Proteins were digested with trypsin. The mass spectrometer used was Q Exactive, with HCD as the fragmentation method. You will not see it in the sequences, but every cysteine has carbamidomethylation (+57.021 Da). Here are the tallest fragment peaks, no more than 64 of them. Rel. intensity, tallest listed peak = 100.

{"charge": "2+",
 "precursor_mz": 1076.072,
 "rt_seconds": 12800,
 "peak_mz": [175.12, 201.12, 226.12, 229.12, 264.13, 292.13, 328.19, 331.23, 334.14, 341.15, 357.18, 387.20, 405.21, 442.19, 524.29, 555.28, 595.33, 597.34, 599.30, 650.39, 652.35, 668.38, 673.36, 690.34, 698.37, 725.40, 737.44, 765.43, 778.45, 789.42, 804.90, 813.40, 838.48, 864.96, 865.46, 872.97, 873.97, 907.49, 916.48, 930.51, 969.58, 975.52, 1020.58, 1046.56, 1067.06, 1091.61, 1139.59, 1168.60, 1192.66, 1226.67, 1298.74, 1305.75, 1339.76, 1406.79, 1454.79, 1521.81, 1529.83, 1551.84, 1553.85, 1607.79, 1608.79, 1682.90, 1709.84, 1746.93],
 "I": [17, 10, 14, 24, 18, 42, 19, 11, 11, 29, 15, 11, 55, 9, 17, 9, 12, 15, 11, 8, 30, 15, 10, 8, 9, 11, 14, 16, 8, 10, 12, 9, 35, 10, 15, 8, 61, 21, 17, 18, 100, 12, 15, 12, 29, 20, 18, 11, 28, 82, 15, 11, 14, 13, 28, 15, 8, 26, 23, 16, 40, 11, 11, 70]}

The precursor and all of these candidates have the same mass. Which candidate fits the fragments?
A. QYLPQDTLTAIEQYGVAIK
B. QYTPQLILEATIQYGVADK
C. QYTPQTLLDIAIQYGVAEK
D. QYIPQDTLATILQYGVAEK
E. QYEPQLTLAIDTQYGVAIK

A
b and y ions matched: 14 for A, 2 for B, 4 for C, 11 for D and 5 for E.

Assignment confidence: confident
Peak annotations:
a2: 264.13
b2: 292.13
y3: 331.23
internal-PQD: 341.15
b3-H2O: 387.20
b3: 405.21
internal-PQDT: 442.19
internal-PQDTL: 555.28
y6: 650.39
y16-H2O^2: 864.96
y16-NH3^2: 865.46
y16^2: 873.97
y8: 907.49
y17^2: 930.51
y9: 1020.58
precursor-H2O^2: 1067.06
y10: 1091.61
y11: 1192.66
y12: 1305.75
y13: 1406.79
y14: 1521.81
y16: 1746.93